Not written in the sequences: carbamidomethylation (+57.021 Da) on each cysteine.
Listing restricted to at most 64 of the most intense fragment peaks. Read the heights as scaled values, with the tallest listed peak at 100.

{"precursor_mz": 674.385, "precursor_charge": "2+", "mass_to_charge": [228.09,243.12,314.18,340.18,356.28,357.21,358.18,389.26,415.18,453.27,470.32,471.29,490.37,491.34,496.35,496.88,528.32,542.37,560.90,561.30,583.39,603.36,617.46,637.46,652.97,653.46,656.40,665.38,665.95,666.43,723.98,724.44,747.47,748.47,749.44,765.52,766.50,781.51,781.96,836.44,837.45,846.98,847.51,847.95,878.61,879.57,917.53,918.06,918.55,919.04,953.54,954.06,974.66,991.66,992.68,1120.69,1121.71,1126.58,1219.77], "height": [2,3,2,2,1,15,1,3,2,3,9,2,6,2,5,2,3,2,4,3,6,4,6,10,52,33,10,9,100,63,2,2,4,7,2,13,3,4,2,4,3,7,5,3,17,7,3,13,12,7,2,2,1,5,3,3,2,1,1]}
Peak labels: y3 at 389.26, y4 at 490.37, y5 at 637.46, y6 at 765.52, y7 at 878.61, y8 at 991.66, y8++ at 496.35, y9 at 1120.69, y9++ at 560.90, y10++ at 617.46, b3 at 357.21, b4 at 470.32, b5 at 583.39, y6-H2O at 747.47, y6-NH3 at 748.47, b4-NH3 at 453.27, precursor-H2O++ at 665.38, b3 isotope at 358.18, b4 isotope at 471.29, y4 isotope at 491.34, y6-NH3 isotope at 749.44, y6 isotope at 766.50, y7 isotope at 879.57, y8 isotope at 992.68, y9 isotope at 1121.71
Proposed peptides: {"(carb)-ALEILQFTNKK": "85%"}
Modified residues: carbamylation on the N-terminus; Chemical formula: C61H102N16O18; Calculated monoisotopic mass: 1346.7558 Da; Explained intensity: 29%; Residues the ladder does not order: N9-K11

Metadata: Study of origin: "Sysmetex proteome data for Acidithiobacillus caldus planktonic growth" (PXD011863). Sample from Acidithiobacillus caldus. Sample details: material: planktonic cells. Cleaved with trypsin. The peptides were measured on LTQ Orbitrap Elite. Expect fragment mass errors of up to 0.5 m/z.